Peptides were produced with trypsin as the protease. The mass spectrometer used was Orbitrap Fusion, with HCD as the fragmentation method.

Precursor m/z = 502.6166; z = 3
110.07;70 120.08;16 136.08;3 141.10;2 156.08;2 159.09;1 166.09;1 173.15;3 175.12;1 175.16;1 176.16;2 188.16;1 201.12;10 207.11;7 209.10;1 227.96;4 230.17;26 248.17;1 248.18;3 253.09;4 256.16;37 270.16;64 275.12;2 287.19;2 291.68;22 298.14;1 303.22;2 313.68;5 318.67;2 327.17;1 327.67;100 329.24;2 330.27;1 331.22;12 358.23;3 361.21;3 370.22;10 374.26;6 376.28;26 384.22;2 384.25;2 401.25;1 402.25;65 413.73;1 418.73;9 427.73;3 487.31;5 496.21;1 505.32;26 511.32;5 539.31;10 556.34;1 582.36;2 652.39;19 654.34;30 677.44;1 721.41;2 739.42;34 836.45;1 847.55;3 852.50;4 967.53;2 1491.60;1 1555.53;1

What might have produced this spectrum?
[+229.1629]-TAHDISFEK[+229.1629]
Est. probability: 99%

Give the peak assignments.
* 110.07 = imm H
* 120.08 = imm F
* 201.12 = IS internal
* 209.10 = AH internal
* 230.17 = cleaved tag
* 253.09 = HD internal
* 270.16 = b3^2
* 303.22 = a1
* 318.67 = b4-18^2
* 327.67 = b4^2
* 331.22 = b1
* 374.26 = a2
* 376.28 = y1
* 384.22 = b5^2
* 384.25 = b2-18
* 402.25 = b2
* 418.73 = b6-18^2
* 427.73 = b6^2
* 487.31 = y2-18
* 505.32 = y2
* 511.32 = a3
* 539.31 = b3
* 652.39 = y3
* 654.34 = b4
* 721.41 = y4-18
* 739.42 = y4
* 836.45 = b6-18
* 852.50 = y5
* 967.53 = y6

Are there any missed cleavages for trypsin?
Missed cleavages: none.

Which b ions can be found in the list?
b1, b2, b3, b4, b5 and b6.

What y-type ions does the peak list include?
y1, y2, y3, y4, y5 and y6.

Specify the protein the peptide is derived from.
60S ribosomal protein L27 (RpL27, Q9VBN5), residues 86 to 94.